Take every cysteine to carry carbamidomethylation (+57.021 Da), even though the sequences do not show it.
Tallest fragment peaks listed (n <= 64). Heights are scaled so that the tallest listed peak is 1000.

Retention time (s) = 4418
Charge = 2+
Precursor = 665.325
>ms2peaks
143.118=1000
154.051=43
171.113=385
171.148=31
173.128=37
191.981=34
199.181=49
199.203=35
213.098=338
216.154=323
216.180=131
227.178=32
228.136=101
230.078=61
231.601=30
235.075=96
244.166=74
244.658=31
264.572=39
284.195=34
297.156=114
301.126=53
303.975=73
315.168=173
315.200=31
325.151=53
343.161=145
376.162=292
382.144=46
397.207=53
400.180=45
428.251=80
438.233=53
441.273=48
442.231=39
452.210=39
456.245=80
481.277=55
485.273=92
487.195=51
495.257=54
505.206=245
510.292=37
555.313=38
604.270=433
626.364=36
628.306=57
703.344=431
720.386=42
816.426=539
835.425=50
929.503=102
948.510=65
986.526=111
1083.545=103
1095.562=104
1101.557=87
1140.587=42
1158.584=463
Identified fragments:
y2 244.166
y3 315.200
y6 720.386
y7 835.425
y8 948.510
y9 1095.562
b2 235.075
b3 382.144
Putative IDs:
1. SM(ox)FLDIEYAPK: very likely, 90%
Molecular formula: C61H92N12O19S | Calculated monoisotopic mass: 1328.6322 Da | Bonds covered: 6 of 10 | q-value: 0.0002 | Neutral mass: 1328.635 Da | Order not fixed by the main ion series: S1-M2, I6-Y8, P10-K11

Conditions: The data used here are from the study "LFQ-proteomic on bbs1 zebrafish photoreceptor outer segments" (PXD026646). This one is from Danio rerio. Outer segments isolated from dissected retinae, sucrose gradient enrichment, iST kit digestion (trypsin), iRT spike-in; nanoLC C18 (M-Class) on Q Exactive HF-X, DDA top20 HCD, label-free quantification. The sample: material: photoreceptor outer segments (retina); genotype: bbs1 knockout; time: adult, 5 months; extract: sucrose gradient enriched outer segments. The proteins underwent trypsin digestion. How were the ions fragmented? By HCD.